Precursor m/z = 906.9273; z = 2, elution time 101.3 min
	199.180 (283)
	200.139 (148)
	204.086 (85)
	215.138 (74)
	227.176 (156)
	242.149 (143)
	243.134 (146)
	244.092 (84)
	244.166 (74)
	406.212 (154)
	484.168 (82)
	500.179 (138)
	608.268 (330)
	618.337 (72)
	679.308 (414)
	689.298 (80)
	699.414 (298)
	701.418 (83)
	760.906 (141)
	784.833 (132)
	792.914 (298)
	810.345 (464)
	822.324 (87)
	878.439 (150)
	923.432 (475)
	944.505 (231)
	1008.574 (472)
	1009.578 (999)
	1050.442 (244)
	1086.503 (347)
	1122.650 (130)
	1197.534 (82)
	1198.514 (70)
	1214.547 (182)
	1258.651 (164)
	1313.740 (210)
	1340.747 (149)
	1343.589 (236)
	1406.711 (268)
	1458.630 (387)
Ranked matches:
#1 ILQDEQYLMASDMAGK, probability 0.99
Mods: none
Chemical formula: C77H125N19O27S2
Mass error: -1.8 ppm
Intensity explained: 44%
Bonds covered: 10 of 15
Species: Homo sapiens
Residues the ladder does not order: S11-D12, M13-K16
Explained peaks:
* 199.18 = a2+
* 227.18 = b2+
* 242.15 = internal LQ
* 244.09 = internal QD
* 406.21 = y4+
* 608.27 = y6+
* 679.31 = y7+
* 784.83 = y14-H2O++
* 810.35 = y8+
* 923.43 = y9+
* 1086.50 = y10+
* 1197.53 = y11-NH3+
* 1214.55 = y11+
* 1343.59 = y12+
* 1458.63 = y13+

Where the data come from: The specimen is from Homo sapiens. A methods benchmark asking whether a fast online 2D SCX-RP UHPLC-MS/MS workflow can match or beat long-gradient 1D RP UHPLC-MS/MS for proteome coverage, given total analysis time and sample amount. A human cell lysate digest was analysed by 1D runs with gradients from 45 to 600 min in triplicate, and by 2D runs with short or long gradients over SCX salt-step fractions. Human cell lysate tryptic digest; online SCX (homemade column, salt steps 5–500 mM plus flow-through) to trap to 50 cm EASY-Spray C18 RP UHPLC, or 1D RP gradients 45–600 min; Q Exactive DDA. Proteins were digested with trypsin. The data were collected using HCD fragmentation.